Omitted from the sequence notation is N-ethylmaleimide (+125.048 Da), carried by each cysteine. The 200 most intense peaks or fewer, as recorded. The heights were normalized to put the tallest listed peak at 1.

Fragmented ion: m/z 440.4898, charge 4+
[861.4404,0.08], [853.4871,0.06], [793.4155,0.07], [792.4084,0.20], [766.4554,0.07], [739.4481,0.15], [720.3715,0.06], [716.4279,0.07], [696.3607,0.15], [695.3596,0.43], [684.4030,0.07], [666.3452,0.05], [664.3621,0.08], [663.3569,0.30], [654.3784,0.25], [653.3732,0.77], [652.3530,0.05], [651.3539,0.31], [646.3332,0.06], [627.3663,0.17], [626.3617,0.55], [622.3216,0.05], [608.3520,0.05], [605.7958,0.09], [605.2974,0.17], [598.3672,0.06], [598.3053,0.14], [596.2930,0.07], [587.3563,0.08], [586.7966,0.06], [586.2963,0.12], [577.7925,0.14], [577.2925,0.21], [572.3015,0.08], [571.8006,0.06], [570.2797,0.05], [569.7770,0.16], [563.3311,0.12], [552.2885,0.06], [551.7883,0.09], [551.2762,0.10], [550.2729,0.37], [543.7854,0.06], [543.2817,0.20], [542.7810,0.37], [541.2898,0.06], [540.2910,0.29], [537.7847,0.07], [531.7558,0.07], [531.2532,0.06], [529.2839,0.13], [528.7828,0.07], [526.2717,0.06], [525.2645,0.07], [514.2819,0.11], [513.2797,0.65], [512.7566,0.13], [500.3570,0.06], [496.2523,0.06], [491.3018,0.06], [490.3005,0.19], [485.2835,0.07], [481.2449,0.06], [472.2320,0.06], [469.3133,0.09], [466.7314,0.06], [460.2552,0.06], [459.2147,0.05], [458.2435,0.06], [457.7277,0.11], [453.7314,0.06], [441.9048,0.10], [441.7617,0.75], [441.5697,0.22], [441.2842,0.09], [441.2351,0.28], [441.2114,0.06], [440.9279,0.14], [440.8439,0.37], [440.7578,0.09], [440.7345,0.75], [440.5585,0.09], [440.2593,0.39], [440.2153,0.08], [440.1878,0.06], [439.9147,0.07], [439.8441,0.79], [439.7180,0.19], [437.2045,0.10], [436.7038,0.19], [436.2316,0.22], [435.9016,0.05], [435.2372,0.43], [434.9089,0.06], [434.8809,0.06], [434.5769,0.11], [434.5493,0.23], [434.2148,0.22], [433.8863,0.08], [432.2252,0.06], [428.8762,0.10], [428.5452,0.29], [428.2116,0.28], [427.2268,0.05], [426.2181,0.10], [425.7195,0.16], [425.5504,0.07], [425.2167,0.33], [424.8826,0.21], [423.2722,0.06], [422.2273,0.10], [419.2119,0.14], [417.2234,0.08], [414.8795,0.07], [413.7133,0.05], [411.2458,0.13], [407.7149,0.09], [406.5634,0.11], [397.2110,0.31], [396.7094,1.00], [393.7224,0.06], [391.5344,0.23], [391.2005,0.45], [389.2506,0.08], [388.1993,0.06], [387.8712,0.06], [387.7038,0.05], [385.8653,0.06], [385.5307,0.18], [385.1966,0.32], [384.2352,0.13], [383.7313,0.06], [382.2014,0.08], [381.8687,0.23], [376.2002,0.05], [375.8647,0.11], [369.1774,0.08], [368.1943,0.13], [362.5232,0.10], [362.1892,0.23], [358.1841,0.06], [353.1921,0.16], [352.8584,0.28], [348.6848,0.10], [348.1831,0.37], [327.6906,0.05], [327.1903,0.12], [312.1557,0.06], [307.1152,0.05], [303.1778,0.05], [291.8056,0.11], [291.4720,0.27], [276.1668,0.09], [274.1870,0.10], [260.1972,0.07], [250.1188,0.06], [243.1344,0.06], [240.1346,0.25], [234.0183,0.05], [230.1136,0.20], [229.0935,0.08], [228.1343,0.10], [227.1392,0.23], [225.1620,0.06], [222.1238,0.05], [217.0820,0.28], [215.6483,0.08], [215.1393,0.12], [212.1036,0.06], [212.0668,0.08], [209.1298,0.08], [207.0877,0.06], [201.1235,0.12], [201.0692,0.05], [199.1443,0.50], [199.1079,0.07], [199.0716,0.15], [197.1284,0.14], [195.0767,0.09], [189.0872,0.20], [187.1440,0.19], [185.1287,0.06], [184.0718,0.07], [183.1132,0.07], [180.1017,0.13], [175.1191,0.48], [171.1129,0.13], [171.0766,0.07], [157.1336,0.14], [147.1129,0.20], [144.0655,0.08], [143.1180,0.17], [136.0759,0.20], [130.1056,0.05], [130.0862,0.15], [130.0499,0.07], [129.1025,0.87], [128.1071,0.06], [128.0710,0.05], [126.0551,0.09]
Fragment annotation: y7²⁺ (396.71), b4 (513.28), b5 (626.36), y1 (175.12), y6 (695.36), y6²⁺ (348.18), y7²⁺ iso1 (397.21), b12-H2O²⁺ (651.35), precursor-NH3⁴⁺ (436.23), y7 (792.41), b5 iso1 (627.37), b6 (739.45), y6 iso1 (696.36), y5 (598.31), b3 (384.24), b4 iso1 (514.28), y6²⁺ iso1 (348.68), y3-H2O (422.23), a4 (485.28), y7 iso1 (793.42), b13-NH3²⁺ (720.37), b4-NH3 (496.25), b7 (853.49), y8²⁺ (453.73), a5 (598.37), y7-NH3²⁺ (388.20), y2 (303.18), b5-H2O (608.35), y7-H2O²⁺ (387.70)
Likeliest peptide: RINELLNNPPSAHQR
Confidence: 99%
PTMs: none; Elemental formula: C74H123N27O23; Precursor mass error: +0.9 ppm; Explained intensity: 20%; Bond coverage: 10 of 14; Protein match: Proteasomal ubiquitin receptor ADRM1 homolog (Rpn13, Q7K2G1); Location: 117-131; Precursor neutral mass: 1757.930 Da; Residues whose order the peaks leave open: R1-N3, S11-H13

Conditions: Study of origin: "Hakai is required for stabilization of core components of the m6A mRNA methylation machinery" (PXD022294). The sample is from Drosophila melanogaster. Sample conditions: strain: S2R+; material: cells; genotype: control knockdown (lacZ dsRNA). enzyme=trypsin. MS instrument: Q Exactive Plus | fragmentation: HCD.